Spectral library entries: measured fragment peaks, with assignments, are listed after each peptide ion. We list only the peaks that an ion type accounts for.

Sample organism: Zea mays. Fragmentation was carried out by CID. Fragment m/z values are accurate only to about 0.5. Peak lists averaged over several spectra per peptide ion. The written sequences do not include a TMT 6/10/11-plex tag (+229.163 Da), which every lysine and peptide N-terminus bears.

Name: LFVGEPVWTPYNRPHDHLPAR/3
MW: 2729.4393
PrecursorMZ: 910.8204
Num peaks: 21
326.30 3 y3-NH3+
343.30 14 y3+ or b1+
490.34 13 b2+
491.35 3 b2+ iso1
593.46 100 y5+
594.41 29 y5+ iso1
646.42 7 b4+
708.48 4 y6+
737.18 5 y12++
775.51 33 b5+
776.49 12 b5+ iso1
880.45 7 y14++
942.57 4 y8+
971.65 13 b7+
972.51 5 b7+ iso1
978.82 36 y16++
1069.59 65 b16++
1071.76 20 y18++
1194.93 26 b18++ or y20++
1195.67 11 y10-NH3+
1258.70 4 b9+
Assignment confidence: confident

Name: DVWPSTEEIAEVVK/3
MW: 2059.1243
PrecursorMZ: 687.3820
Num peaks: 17
376.35 31 y1+
377.45 1 y1+ iso1
457.36 2 y2-H2O+
475.35 38 y2+
476.51 2 y2+ iso1
574.55 4 y3+
587.20 4 b8++
630.26 10 b3+
631.46 1 b3+ iso1
643.76 14 b9++
703.42 2 y4+
743.88 40 b11++
793.40 100 b12++
842.91 90 b13++
1173.45 3 b8+
1286.62 2 b9+
1486.65 1 b11+
Assignment confidence: confident

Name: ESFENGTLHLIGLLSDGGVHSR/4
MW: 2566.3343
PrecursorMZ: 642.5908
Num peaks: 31
262.21 11 y2+
306.66 20 y6++
364.33 10 y7++
399.23 26 y3+
407.68 9 y8++
498.26 9 y4+
555.38 10 y5+
556.34 5 y5+ iso1
593.43 5 b3+
606.06 15 y12++
612.37 35 y6+
613.38 11 y6+ iso1
662.48 4 y13++
679.58 34 b10++
722.34 13 b4+
723.32 5 b4+ iso1
727.35 27 y7+
728.50 5 y7+ iso1
731.12 8 y14++
736.11 43 b11++
764.50 57 b12++
796.41 8 y8-H2O+
814.40 40 y8+
815.44 9 y8+ iso1
821.19 100 b13++
877.56 17 b14++
927.42 5 y9+
978.47 16 b16++
994.48 7 b7+
1035.69 8 b18++
1090.59 4 b8-NH3+
Assignment confidence: confident

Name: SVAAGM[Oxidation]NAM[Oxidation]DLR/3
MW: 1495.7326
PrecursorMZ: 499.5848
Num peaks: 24
175.15 16 y1+
288.31 43 y2+
368.30 9 y6++
381.74 35 b6++
403.27 19 y3+
416.24 36 b2+
429.74 16 b7-H2O++
438.65 27 b7++
441.73 18 y7++
459.44 18 a3+
470.26 17 y8++
474.26 100 b8++
547.75 14 b9++
550.28 88 y4+
551.27 11 y4+ iso1
558.37 56 b4+
605.35 29 b10++
615.41 61 b5+
621.33 32 y5+
661.92 19 b11++
718.30 21 y6-NH3+
735.34 48 y6+
736.33 5 y6+ iso1
762.41 22 b6+
Assignment confidence: confident